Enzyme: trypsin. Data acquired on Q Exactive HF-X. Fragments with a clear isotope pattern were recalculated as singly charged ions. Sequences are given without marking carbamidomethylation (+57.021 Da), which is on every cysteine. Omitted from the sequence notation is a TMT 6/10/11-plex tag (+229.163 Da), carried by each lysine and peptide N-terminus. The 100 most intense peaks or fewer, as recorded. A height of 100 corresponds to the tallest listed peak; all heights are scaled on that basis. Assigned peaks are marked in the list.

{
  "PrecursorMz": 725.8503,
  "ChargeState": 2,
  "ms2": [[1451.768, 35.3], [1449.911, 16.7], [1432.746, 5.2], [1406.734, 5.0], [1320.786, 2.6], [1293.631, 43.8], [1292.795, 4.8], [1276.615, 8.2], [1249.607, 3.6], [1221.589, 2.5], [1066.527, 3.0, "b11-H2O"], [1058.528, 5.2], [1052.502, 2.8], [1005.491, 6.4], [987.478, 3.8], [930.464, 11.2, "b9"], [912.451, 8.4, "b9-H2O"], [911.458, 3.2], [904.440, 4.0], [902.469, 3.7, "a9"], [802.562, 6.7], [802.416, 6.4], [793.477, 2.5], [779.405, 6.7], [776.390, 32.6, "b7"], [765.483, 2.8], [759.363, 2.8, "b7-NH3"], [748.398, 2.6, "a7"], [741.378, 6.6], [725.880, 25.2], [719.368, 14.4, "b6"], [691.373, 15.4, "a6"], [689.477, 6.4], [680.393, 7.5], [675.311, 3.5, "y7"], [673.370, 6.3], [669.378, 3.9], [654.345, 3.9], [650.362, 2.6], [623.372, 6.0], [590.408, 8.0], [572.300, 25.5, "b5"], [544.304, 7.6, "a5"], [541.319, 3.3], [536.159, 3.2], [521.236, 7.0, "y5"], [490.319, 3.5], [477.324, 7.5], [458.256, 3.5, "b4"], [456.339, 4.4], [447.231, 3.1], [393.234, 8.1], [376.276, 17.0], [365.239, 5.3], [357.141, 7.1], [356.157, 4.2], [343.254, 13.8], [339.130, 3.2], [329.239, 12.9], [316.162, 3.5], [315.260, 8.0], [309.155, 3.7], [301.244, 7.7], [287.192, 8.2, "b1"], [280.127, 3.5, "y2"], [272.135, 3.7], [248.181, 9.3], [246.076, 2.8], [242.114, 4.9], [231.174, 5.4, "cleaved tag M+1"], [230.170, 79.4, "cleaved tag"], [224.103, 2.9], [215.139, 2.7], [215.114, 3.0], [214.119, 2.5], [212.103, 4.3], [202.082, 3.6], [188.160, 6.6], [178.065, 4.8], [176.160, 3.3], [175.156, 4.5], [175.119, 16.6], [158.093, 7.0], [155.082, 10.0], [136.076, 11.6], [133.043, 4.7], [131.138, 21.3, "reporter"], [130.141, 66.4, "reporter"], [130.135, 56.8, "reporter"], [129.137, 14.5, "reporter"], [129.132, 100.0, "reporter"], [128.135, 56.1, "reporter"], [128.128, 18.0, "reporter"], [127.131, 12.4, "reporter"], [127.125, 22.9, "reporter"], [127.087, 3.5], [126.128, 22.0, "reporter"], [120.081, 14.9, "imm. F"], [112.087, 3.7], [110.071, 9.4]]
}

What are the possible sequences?
GGGGNFGPGPGSNF (confidence 0.99)

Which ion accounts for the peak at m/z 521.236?
That peak, m/z 521.236, is y5: the last 5 residues (PGSNF), charge 1+.

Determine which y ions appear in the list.
y2, y5 and y7.

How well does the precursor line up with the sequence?
The theoretical value, m/z 725.8493, yields a relative error of +1.4 ppm.